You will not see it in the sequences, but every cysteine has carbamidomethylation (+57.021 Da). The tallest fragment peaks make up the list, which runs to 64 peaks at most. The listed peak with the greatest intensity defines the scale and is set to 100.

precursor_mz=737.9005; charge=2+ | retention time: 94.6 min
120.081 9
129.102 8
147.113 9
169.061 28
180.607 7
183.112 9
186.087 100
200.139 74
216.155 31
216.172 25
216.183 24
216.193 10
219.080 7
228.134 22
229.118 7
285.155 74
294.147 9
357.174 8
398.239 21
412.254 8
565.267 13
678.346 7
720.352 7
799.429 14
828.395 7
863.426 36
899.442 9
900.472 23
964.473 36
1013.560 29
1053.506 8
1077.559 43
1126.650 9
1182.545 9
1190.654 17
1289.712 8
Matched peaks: y1 +K 147.113; y2 +M[Oxidation] 294.147; y5 +GDV 565.267; y6 +L 678.346; y8 +GQ 863.426; y9 +T 964.473; y10 +L 1077.559; y12 +VI 1289.712; b2 +GQ 186.087; b3 +V 285.155; b4 +I 398.239; y1-H2O 129.102; y8-CH4SO 799.429; y9-CH4SO 900.472; y10-CH4SO 1013.560; y11-CH4SO 1126.650; b2-NH3 169.061; int. QV-CO 200.139; int. QV 228.134
Proposed sequence: GQVILTGQLGDVM[Oxidation]K
Reliability: 99%
Alternatives: none found
Modifications: oxidation on M13; Calculated mass: 1473.7861 Da; Error: +0.2 ppm; Bonds covered: 9 of 13; Protein match: Lon protease (lon, B9L9C5); Residues: 617-630

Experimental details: The origin of the sample is Nautilia sp. PV-1. Conditions of this sample: strain: PV-1; material: cells; genome: NZ_CP026530. Proteolysis was carried out with trypsin. Which instrument? Q Exactive HF.